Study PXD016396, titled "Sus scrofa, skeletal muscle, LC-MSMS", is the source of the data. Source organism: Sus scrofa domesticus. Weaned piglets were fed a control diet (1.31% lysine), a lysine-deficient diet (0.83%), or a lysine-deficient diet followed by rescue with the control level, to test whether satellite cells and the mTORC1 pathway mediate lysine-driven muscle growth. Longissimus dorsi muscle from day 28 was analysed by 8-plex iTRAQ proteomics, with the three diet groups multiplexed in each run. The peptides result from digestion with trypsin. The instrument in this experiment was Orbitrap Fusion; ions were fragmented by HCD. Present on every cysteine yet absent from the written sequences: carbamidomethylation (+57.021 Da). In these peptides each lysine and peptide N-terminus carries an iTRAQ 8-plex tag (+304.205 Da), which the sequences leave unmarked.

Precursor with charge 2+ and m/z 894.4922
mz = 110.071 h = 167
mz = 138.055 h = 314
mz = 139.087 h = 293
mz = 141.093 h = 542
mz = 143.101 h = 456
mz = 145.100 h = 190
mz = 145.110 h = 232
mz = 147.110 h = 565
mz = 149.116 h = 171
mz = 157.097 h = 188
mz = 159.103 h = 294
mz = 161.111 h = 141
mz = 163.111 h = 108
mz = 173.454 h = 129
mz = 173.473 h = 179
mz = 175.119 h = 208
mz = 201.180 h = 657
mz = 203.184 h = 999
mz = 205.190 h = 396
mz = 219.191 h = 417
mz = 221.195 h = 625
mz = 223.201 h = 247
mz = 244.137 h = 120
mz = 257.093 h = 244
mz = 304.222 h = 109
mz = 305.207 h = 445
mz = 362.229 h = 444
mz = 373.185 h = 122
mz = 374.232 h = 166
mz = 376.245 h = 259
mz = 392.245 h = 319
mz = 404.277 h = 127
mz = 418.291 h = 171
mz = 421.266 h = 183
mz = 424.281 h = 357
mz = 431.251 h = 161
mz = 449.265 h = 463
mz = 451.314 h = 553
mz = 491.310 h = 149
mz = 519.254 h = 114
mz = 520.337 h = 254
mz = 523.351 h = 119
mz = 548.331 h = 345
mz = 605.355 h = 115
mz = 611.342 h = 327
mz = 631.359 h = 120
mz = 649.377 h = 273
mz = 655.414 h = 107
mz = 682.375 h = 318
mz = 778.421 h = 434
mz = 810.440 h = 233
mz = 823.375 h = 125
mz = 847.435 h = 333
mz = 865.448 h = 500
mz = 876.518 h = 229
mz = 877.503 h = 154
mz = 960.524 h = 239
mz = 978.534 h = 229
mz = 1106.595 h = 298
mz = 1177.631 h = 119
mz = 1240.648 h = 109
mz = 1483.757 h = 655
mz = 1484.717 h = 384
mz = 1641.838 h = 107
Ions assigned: [(362.229, "b1+"), (421.266, "a2+"), (431.251, "b2-H2O+"), (449.265, "b2+"), (451.314, "y1+"), (520.337, "a3+"), (548.331, "b3+"), (611.342, "y2+"), (631.359, "b4-H2O+"), (649.377, "b4+"), (682.375, "y3+"), (778.421, "b5+"), (810.440, "y4+"), (847.435, "b6-H2O+"), (865.448, "b6+"), (960.524, "b7-H2O+"), (978.534, "b7+"), (1106.595, "b8+"), (1177.631, "b9+"), (1240.648, "y8+")]
Possible peptides:
#1 GSVTESIQACK 0.50
#2 GSVTESLQACK 0.50
These differ only by I and L, which have the same mass.
Observed mass: 1786.970 Da